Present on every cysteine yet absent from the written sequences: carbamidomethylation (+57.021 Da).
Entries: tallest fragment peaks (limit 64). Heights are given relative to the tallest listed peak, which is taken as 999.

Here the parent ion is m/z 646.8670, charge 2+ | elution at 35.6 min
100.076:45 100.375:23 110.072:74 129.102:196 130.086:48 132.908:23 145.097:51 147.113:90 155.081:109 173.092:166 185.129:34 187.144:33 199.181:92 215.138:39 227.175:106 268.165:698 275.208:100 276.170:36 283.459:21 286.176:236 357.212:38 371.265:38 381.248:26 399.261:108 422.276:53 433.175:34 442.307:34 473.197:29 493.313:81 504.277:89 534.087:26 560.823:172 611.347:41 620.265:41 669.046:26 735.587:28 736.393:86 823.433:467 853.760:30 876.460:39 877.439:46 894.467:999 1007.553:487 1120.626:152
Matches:
- ATLLASNEAFKK: near certain
Mods: none
Calculated monoisotopic mass: 1291.7136 Da
Intensity explained: 91%
Source protein: B-cell receptor-associated protein 31 (BCAP31, P51572)
Species: Homo sapiens
Precursor neutral mass: 1291.719 Da
Stretches of unproven order: N7-E8
Marked peaks: 894.47 y8 | 268.17 b3-H2O | 1007.55 y9 | 823.43 y7 | 286.18 b3 | 129.10 y1-H2O | 560.82 y10++ | 173.09 b2 | 1120.63 y10 | 155.08 b2-H2O | 399.26 b4 | 227.18 int(LL) | 275.21 y2 | 199.18 int(LL-CO) | 147.11 y1 | 504.28 y9++ | 736.39 y6 | 493.31 y4 | 422.28 y3 | 145.10 a2 | 130.09 y1-NH3 | 877.44 y8-NH3 | 611.35 y11++ | 876.46 y8-H2O | 215.14 int(TL) | 371.27 a4 | 276.17 int(FK) | 185.13 int(LA) | 187.14 int(TL-CO) | 381.25 b4-H2O

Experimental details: Species sampled: Homo sapiens. Sample conditions: strain: SUP-B15; material: cells; extract: HLA class I bound peptides (immunoprecipitation); method: Q Exactive. Tandem mass spectra were obtained by HCD.